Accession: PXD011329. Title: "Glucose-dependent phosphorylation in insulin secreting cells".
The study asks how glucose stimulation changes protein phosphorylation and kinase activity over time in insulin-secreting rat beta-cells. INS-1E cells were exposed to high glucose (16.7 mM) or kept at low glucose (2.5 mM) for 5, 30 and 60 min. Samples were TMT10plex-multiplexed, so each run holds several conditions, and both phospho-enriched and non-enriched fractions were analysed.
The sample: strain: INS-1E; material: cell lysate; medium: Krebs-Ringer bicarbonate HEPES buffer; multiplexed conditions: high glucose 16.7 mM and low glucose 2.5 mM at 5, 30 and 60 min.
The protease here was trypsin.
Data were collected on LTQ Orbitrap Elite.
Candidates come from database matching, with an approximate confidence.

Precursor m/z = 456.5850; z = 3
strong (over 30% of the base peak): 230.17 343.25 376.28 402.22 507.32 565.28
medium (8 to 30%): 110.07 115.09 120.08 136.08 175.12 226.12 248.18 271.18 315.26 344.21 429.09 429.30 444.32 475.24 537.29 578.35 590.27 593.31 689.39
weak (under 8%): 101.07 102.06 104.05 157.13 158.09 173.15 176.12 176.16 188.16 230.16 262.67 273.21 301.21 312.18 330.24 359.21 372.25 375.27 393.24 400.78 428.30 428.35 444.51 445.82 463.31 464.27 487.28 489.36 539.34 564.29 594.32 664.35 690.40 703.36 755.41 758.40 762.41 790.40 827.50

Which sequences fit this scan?
(tmt)-GDYPQAMK(tmt)
Reliability: high, 98%
Next best: nothing close

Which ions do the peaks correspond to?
{"376.28": "y1+", "507.32": "y2+", "578.35": "y3+", "402.22": "b2+", "565.28": "b3+", "689.39": "y4-NH3+", "537.29": "a3+", "226.12": "internal-PQ", "101.07": "imm. Q", "104.05": "imm. M", "136.08": "imm. Y", "230.17": "cleaved tag"}